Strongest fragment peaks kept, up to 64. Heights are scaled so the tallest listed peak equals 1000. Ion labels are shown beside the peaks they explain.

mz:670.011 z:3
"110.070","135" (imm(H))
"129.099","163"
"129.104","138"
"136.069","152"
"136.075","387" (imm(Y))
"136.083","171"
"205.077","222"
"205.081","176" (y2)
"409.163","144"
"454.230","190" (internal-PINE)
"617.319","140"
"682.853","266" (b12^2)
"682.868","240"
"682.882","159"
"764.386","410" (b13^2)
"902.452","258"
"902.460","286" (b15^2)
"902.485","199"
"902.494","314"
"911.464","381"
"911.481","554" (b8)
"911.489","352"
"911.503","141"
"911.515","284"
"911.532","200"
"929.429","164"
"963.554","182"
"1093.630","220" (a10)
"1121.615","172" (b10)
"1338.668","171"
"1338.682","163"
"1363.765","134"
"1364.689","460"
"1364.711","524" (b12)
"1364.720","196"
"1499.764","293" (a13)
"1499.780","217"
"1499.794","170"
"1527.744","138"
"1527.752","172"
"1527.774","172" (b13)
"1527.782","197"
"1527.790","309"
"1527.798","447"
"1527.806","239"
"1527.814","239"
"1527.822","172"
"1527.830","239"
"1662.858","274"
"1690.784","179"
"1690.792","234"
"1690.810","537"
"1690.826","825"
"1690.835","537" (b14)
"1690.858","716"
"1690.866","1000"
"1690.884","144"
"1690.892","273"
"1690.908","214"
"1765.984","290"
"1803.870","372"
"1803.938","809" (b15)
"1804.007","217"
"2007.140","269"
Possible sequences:
- AAQFVTRHPINEYYIAD [90%]
Modifications: none | Chemical formula: C92H134N24O27 | Calculated monoisotopic mass: 2006.9850 Da | Bond coverage: 6 of 16 | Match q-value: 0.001 | From protein: Sortilin-related receptor (SORL1, Q92673) | Species: Homo sapiens | Neutral mass: 2007.011 Da | Order not fixed by the main ion series: A1-H8, P9-I10, N11-E12, A16-D17

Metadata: This sample is of Homo sapiens origin. Recorded for this sample: run type: fraction series; strain: IHW09060; material: HLA-homozygous B lymphoblastoid cells; medium: RPMI with 15% fetal bovine serum and sodium pyruvate; extract: HLA-DQ-bound peptides (SPVL3 antibody affinity eluate); fraction: RP-HPLC fraction 21. Sample preparation did not include digestion with a protease. Mass spectrometer used: TripleTOF 5600.